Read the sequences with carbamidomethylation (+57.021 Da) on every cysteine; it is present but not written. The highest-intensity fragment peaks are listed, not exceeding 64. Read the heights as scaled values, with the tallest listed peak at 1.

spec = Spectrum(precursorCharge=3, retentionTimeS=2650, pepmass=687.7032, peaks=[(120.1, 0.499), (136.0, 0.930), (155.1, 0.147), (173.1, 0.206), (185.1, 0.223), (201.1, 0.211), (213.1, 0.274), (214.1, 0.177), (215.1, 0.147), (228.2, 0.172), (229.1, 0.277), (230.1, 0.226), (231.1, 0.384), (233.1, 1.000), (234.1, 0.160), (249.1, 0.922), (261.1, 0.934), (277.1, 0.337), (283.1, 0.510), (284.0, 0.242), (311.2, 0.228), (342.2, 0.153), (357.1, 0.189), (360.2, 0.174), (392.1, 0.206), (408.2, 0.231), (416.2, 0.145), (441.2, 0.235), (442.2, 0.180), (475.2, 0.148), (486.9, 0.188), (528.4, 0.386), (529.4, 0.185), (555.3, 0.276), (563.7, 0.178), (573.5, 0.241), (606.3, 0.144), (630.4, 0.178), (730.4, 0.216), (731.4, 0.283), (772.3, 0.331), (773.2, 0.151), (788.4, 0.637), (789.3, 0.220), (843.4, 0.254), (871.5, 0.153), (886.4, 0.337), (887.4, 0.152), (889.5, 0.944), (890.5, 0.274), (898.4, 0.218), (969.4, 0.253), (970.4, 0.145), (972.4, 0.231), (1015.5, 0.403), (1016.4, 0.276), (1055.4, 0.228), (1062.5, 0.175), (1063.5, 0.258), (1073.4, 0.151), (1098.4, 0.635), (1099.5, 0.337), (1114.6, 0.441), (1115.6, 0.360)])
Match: ISDRGNSIETVTGTTIQLR
Confidence: 99%
Alternative assignments: none found
Molecular formula: C85H149N27O32; Theoretical neutral mass: 2060.0862 Da; Mass error: +0.8 ppm; Backbone bonds with an ion: 10 of 18; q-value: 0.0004; Source protein: eIF-2-alpha kinase activator GCN1 (GCN1, P33892); Residues: 2601-2619; Species: Saccharomyces cerevisiae; Measured neutral mass: 2060.088 Da; Residues the ladder does not order: I1-S2, D3-S7, T15-I16, Q17-R19
Identified fragments: {"a2": 173.1, "b2": 201.1, "y3": 416.2, "b9 2+": 486.9, "b10-H2O 2+": 528.4, "y5": 630.4, "b7": 730.4, "y6": 731.4, "y7": 788.4, "y7 isotope": 789.3, "b8": 843.4, "y8-H2O": 871.5, "y8": 889.5, "y8 isotope": 890.5, "b9": 972.4, "b10-H2O": 1055.4, "b10": 1073.4}

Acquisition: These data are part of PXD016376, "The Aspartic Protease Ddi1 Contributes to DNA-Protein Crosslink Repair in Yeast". The sample material stems from Saccharomyces cerevisiae. Recorded for this sample: material: chromatin fraction. Peptides were produced with trypsin as the protease. The measurements used Orbitrap Fusion as the mass spectrometer and HCD for fragmentation. Low-resolution MS/MS; allow 0.5 m/z on fragment masses.